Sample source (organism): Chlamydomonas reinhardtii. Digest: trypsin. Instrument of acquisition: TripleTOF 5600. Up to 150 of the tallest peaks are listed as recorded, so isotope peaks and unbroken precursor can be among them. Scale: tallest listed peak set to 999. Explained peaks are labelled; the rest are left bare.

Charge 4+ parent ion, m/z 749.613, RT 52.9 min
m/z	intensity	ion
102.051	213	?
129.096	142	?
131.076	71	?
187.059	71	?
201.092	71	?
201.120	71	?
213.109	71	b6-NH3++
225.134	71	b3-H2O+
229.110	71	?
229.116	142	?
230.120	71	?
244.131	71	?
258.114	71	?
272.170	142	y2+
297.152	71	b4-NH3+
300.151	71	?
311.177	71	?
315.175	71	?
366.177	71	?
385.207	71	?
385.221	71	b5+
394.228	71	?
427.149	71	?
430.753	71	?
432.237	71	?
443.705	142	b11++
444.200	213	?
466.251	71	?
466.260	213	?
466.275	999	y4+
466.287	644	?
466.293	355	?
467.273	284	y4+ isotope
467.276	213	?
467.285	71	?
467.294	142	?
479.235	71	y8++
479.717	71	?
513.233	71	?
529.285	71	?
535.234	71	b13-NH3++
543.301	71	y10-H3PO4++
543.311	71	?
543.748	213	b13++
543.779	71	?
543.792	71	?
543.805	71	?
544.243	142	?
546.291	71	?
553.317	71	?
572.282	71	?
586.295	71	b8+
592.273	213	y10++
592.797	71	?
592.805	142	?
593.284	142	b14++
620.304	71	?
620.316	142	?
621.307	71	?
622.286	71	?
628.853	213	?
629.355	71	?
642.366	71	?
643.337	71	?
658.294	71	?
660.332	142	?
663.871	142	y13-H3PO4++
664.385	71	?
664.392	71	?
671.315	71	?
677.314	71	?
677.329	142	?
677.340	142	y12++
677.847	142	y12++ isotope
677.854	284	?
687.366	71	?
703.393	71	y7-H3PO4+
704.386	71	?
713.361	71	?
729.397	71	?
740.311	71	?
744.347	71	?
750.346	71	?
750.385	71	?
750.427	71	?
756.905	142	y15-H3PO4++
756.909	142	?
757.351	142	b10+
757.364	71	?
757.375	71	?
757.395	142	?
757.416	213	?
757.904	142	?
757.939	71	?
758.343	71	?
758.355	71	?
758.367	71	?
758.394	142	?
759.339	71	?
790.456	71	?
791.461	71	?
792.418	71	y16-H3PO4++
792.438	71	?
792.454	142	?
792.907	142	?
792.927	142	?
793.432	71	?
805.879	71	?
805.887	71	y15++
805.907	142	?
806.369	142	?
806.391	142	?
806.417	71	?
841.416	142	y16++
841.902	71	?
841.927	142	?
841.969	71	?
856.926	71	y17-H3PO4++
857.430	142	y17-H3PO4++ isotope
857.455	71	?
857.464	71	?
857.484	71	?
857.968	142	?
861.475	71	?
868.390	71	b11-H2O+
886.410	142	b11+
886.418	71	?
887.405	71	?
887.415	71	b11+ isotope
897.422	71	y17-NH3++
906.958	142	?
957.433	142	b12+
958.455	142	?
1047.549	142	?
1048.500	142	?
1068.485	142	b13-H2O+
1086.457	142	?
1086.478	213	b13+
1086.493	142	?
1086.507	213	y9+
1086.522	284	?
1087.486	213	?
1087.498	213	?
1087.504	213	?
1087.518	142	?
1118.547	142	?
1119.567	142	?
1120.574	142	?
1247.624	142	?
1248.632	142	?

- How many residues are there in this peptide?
  It contains 31 residues.

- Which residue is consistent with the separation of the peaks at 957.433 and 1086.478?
  A gap of 129.045 fits glutamate (E), residue mass 129.043.

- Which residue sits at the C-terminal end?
  Arginine, R.

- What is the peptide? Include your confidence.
  KGGAAGSGGNEAEVEAGEAGLPERPAS[+79.9663]PPPR
Est. probability: 0.99

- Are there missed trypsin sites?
  Yes; the enzyme missed 1, after K1.

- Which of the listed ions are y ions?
  y2, y4, y8, y9, y10, y12, y15 and y16.